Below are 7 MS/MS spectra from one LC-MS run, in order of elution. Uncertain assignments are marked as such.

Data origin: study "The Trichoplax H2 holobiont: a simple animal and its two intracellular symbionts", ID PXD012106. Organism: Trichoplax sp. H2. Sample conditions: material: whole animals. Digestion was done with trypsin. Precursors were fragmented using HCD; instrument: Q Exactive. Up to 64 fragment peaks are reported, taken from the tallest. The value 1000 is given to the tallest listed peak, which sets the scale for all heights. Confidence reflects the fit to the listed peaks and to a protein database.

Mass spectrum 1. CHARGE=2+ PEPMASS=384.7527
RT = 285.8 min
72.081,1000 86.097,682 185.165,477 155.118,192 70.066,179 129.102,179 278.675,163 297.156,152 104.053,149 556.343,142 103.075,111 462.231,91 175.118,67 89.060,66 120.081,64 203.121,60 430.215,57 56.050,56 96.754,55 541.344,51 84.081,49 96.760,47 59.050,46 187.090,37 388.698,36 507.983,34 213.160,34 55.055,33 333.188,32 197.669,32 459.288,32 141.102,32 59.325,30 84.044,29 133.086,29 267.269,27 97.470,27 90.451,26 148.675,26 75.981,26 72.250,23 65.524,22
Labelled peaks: 459.288 (y4); 556.343 (y5 +P); 278.675 (y5²⁺); 213.160 (b2 +VL); 129.102 (y1-H2O); 185.165 (a2); 297.156 (PAQ internal); 70.066 (immonium P); 72.081 (immonium V); 84.044 (immonium Q-NH3); 84.081 (immonium K-NH3); 86.097 (immonium L/I)
Putative peptide: VLPAQLK [fair]

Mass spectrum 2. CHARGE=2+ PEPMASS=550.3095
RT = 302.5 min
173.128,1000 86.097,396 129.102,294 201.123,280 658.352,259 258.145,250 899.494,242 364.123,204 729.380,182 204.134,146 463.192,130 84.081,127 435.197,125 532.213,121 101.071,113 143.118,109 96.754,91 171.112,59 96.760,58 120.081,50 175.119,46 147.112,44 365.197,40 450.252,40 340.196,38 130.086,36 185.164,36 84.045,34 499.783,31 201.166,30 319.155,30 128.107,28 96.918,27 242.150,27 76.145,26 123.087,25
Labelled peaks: 147.112 (y1 +K); 204.134 (y2 +G); 658.352 (y6); 729.380 (y7 +A); 365.197 (y7²⁺); 899.494 (y9 +GI); 450.252 (y9²⁺); 499.783 (y10²⁺ +V); 201.123 (b2 +TV); 258.145 (b3 +G); 129.102 (y1-H2O); 130.086 (y1-NH3); 173.128 (a2); 143.118 (GI-CO internal); 171.112 (GI internal); 242.150 (GIA internal); 340.196 (PNK internal); 84.081 (immonium K-NH3); 86.097 (immonium L/I)
Putative peptide: TVGIAPNKDGK [firm]

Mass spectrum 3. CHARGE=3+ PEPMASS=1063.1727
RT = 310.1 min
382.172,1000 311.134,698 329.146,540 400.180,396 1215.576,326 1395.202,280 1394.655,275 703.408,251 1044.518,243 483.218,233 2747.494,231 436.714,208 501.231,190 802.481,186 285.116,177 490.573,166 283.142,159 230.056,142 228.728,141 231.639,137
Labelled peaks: 703.408 (y7); 802.481 (y8 +V); 1044.518 (y21²⁺); 1215.576 (y24²⁺ +NID); 1394.655 (y27²⁺ +TEQ); 329.146 (b3 +(ac)-ANT); 400.180 (b4 +A); 501.231 (b5 +T); 311.134 (b3-H2O); 382.172 (b4-H2O); 483.218 (b5-H2O)
Putative peptide: (ac)-ANTATEQNIDAGNGNDSNEGKELVANKVSGK [tentative]

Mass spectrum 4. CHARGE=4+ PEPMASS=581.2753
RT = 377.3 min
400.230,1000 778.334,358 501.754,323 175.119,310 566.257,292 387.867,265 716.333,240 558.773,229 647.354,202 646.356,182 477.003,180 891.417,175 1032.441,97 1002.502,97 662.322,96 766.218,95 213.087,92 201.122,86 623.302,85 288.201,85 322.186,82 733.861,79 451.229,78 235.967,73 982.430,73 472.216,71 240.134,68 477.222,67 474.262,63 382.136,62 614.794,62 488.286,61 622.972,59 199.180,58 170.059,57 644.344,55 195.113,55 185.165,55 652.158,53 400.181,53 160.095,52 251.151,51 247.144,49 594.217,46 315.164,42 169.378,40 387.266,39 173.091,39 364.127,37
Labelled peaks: 175.119 (y1 +R); 400.230 (y3 +PQ); 662.322 (y5 +FD); 1002.502 (y8 +PDK); 501.754 (y8²⁺); 558.773 (y9²⁺ +N); 623.302 (y10²⁺ +E); 716.333 (y11²⁺ +W); 322.186 (b3 +AIH); 451.229 (b4 +E); 566.257 (b5 +D); 778.334 (b7 +PD); 891.417 (b8 +I); 213.087 (DP internal); 251.151 (IH internal); 364.127 (HED-H2O internal); 382.136 (HED internal)
Putative peptide: AIHEDPDIWENPDKFDPQR [firm]

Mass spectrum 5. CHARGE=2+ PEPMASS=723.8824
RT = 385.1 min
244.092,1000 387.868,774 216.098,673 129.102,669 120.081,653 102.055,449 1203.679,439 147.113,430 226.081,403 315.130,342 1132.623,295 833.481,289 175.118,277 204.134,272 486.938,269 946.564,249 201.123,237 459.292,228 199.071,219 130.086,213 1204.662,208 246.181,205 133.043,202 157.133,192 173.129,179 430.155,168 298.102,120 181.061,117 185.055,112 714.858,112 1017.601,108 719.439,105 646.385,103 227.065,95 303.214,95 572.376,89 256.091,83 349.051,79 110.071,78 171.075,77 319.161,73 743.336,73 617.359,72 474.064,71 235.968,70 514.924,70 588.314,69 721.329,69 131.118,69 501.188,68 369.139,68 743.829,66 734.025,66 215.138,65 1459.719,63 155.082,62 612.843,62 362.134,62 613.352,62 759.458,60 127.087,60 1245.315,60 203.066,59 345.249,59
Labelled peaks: 147.113 (y1 +K); 246.181 (y2 +V); 345.249 (y3 +V); 459.292 (y4 +N); 572.376 (y5 +L); 719.439 (y6 +F); 833.481 (y7 +N); 946.564 (y8 +L); 1017.601 (y9 +A); 1132.623 (y10 +D); 1203.679 (y11 +A); 244.092 (b2 +NE); 315.130 (b3 +A); 430.155 (b4 +D); 501.188 (b5 +A); 129.102 (y1-H2O); 130.086 (y1-NH3); 226.081 (b2-H2O); 227.065 (b2-NH3); 298.102 (b3-NH3); 216.098 (a2); 102.055 (immonium E); 120.081 (immonium F)
Putative peptide: NEADALNFLNVVK [firm]

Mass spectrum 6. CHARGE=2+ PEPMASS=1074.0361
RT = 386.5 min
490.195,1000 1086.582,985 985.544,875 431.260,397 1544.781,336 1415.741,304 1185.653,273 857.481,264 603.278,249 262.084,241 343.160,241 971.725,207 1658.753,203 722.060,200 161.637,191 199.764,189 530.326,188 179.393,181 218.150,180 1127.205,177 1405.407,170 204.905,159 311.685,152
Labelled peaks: 218.150 (y2 +AK); 431.260 (y4 +NV); 530.326 (y5 +V); 857.481 (y9); 985.544 (y11 +GA); 1086.582 (y12 +T); 1185.653 (y13 +V); 1415.741 (y15 +TE); 1544.781 (y16 +E); 343.160 (b3 +DLN); 490.195 (b4 +M(ox)); 603.278 (b5 +I); 262.084 (NM(ox) internal)
Putative peptide: DLNM(ox)IETEVTGAANAAVNVAK [firm]

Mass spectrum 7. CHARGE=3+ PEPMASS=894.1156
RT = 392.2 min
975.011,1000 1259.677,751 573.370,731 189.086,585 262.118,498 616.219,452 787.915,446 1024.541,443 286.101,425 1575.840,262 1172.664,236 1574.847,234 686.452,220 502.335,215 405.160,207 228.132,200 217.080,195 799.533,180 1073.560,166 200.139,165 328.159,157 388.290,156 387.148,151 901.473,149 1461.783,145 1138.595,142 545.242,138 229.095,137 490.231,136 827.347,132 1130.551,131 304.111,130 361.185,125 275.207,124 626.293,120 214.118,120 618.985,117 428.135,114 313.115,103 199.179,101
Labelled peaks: 275.207 (y2 +KK); 388.290 (y3 +L); 502.335 (y4 +N); 573.370 (y5 +A); 686.452 (y6 +L); 799.533 (y7 +L); 1259.677 (y11); 787.915 (y14²⁺ +DSL); 901.473 (y16²⁺ +NI); 975.011 (y17²⁺ +F); 1024.541 (y18²⁺ +V); 1138.595 (y20²⁺ +NN); 189.086 (b2 +ST); 304.111 (b3 +D); 405.160 (b4 +T); 286.101 (b3-H2O); 387.148 (b4-H2O); 616.219 (b6-NH3); 200.139 (NI-CO internal); 214.118 (NV internal); 217.080 (TD internal); 228.132 (NI internal); 262.118 (FN internal); 328.159 (NNV internal); 361.185 (NVF internal); 490.231 (FNID internal)
Putative peptide: STDTNNVFNIDSLSDEELLANLKK [firm]